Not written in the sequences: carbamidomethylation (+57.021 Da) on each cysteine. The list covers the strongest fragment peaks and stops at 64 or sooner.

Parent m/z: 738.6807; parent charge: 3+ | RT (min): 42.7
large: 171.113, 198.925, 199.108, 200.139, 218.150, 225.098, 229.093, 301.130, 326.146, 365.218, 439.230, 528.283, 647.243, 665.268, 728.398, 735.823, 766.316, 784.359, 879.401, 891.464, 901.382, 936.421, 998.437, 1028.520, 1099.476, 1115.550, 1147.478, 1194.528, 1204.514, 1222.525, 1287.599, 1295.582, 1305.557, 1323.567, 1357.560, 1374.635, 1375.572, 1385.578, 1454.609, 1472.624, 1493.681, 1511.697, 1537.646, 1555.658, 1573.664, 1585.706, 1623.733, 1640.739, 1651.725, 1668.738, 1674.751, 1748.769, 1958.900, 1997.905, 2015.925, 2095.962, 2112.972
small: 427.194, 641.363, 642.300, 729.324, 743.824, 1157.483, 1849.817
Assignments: 171.113 a2 | 199.108 b2 | 200.139 y2-H2O | 218.150 y2 | 225.098 HS internal | 229.093 GGN internal | 301.130 YH internal | 326.146 PGGN internal | 365.218 y3 | 427.194 b5 | 439.230 PGGNI internal | 528.283 y4 | 641.363 y5 | 728.398 y6 | 743.824 b14(2+) | 891.464 y7 | 1028.520 y8 | 1099.476 b11 | 1115.550 y9 | 1287.599 y11 | 1295.582 a13 | 1305.557 b13-H2O | 1323.567 b13 | 1374.635 y12 | 1493.681 y13-H2O | 1511.697 y13 | 1555.658 b15-H2O | 1573.664 b15 | 1668.738 b16-H2O | 1674.751 y14 | 1849.817 b17 | 1958.900 y17 | 1997.905 y18-H2O | 2015.925 y18 | 2095.962 y19-NH3 | 2112.972 y19
Sequence: TPGGNIYHSGDSHYSIYFAK
Confidence in the match: 99%
Mods: none | Elemental formula: C101H140N26O31 | Calculated mass: 2213.0178 Da | Error: +1.1 ppm | Explained intensity: 65% | Cleavages seen: 16 of 19 | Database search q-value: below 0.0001 | Measured neutral mass: 2213.020 Da
Looks chimeric with: IAEDLGITAGDSCR [z=2] - 665.268 y6 | 766.316 y7 | 879.401 y8 | 936.421 y9

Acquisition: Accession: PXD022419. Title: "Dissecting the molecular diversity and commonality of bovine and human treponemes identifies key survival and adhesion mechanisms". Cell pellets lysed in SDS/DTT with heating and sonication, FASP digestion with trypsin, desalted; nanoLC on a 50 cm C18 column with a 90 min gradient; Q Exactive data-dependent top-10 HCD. Sample conditions: organism: Treponema phagedenis; material: cell pellet. The digesting enzyme was trypsin. Mass spectrometer: Q Exactive.